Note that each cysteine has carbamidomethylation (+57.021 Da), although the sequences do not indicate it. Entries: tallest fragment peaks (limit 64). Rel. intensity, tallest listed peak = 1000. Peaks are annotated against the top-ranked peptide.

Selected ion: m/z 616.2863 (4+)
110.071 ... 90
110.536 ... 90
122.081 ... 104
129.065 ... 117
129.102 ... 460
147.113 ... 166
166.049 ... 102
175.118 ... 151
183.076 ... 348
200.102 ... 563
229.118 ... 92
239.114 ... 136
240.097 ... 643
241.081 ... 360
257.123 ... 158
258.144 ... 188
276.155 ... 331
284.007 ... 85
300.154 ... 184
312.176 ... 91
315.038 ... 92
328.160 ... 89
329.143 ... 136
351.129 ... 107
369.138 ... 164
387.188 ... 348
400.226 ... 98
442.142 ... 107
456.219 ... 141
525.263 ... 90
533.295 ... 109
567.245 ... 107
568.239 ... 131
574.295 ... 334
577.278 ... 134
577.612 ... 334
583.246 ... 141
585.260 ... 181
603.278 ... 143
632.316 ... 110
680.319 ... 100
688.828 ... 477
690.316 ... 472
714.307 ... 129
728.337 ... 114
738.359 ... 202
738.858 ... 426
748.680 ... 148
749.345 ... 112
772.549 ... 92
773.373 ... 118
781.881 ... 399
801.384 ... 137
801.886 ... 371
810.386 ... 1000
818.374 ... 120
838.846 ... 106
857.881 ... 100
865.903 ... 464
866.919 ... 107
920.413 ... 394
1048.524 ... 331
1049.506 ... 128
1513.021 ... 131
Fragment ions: {"147.11": "y1 +K", "276.16": "y2 +E", "533.30": "y4 +KE", "920.41": "y7 +EEE", "1048.52": "y8 +K", "574.30": "y9(2+) +V", "688.83": "y11(2+) +ND", "738.36": "y12(2+) +V", "781.88": "y13(2+) +S", "810.39": "y14(2+) +G", "200.10": "b2 +AQ", "328.16": "b3 +Q", "456.22": "b4 +Q", "585.26": "b5 +E", "714.31": "b6 +E", "129.10": "y1-18", "258.14": "y2-18", "387.19": "y3-18", "773.37": "y6-18", "680.32": "y11-17(2+)", "801.38": "y14-18(2+)", "801.89": "y14-17(2+)", "865.90": "y15-17(2+)", "183.08": "b2-17", "567.25": "b5-18", "568.24": "b5-17", "257.12": "internal-QQ", "329.14": "internal-VND", "738.86": "y12(2+) M+1"}
Shortlist:
* AQQQEEQGSVNDVKEEEKEEK picked at isotope +1 [0.90]
Elemental formula: C99H161N29O44
Calculated mass: 2460.1252 Da
Explained intensity: 61%
Cleavages seen: 15 of 20
Protein: Ribosomal biogenesis protein LAS1L (LAS1L, Q9Y4W2)
Species: Homo sapiens
Measured neutral mass: 2461.116 Da (M+1 peak)

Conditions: Sample origin: Homo sapiens. The digestion used trypsin. Note that fragmentation was by HCD.